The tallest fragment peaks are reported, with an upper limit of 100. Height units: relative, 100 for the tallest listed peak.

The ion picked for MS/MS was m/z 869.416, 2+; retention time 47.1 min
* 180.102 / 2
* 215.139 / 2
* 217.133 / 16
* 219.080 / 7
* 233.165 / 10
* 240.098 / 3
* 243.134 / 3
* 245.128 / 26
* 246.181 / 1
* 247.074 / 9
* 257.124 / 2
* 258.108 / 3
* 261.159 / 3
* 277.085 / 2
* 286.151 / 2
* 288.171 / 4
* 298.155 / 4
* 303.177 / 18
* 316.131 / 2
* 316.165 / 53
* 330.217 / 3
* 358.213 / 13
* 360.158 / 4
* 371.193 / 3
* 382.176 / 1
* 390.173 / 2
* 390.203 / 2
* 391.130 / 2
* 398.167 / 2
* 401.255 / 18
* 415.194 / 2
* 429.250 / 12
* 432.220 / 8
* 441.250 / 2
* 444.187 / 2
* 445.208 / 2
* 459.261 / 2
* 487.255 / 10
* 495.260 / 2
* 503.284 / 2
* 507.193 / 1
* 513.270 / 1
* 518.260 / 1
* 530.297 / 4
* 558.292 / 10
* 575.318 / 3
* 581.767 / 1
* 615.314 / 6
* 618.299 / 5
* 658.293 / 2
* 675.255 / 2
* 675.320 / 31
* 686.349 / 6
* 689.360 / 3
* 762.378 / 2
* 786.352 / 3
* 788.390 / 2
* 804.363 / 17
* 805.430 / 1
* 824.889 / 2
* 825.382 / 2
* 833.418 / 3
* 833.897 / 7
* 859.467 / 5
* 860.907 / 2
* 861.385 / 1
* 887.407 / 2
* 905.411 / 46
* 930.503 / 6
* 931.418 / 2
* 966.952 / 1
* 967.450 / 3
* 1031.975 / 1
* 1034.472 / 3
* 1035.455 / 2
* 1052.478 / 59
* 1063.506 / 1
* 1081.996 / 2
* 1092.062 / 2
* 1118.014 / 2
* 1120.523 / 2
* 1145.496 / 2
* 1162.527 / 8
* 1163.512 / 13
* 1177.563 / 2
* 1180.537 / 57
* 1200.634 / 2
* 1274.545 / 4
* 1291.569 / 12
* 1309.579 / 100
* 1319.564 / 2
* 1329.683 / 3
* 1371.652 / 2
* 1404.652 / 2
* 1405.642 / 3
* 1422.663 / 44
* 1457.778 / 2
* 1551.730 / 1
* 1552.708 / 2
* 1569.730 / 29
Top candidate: APFIEQFTEGWEQR
Match confidence: 0.99
Other candidates: n/a
Mods: none; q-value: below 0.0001; Observed mass: 1736.817 Da; Order not fixed by the main ion series: Q13-R14
Peak assignments:
215.139 → internal IE-CO
217.133 → internal PF-CO
233.165 → internal FI-CO
240.098 → internal EQ-H2O
243.134 → internal IE
245.128 → internal PF
258.108 → internal EQ
261.159 → internal FI
286.151 → y2-NH3+
288.171 → a3+
298.155 → b3-H2O+
303.177 → y2+
316.131 → internal WE
316.165 → b3+
358.213 → internal PFI
371.193 → internal IEQ
390.203 → internal FIE
401.255 → a4+
415.194 → y3-NH3+
429.250 → b4+
432.220 → y3+
444.187 → internal WEQ
487.255 → internal PFIE
518.260 → internal FIEQ
530.297 → a5+
558.292 → b5+
581.767 → y9-H2O++
615.314 → internal PFIEQ
618.299 → y4+
658.293 → y5-NH3+
675.320 → y5+
686.349 → b6+
762.378 → internal PFIEQF
786.352 → y6-H2O+
804.363 → y6+
824.889 → y13-H2O++
825.382 → y13-NH3++
833.418 → b7+
833.897 → y13++
860.907 → precursor-NH3++
887.407 → y7-H2O+
905.411 → y7+
1034.472 → y8-H2O+
1035.455 → y8-NH3+
1052.478 → y8+
1063.506 → b9+
1120.523 → b10+
1162.527 → y9-H2O+
1163.512 → y9-NH3+
1180.537 → y9+
1291.569 → y10-H2O+
1309.579 → y10+
1404.652 → y11-H2O+
1405.642 → y11-NH3+
1422.663 → y11+
1551.730 → y12-H2O+
1552.708 → y12-NH3+
1569.730 → y12+

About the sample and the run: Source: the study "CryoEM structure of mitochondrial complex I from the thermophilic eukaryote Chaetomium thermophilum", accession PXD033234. Biological source: Thermochaetoides thermophila. Sample details: material: purified mitochondrial complex I. Enzymatic digestion was performed using trypsin. MS instrument: Orbitrap Fusion Lumos | fragmentation: HCD.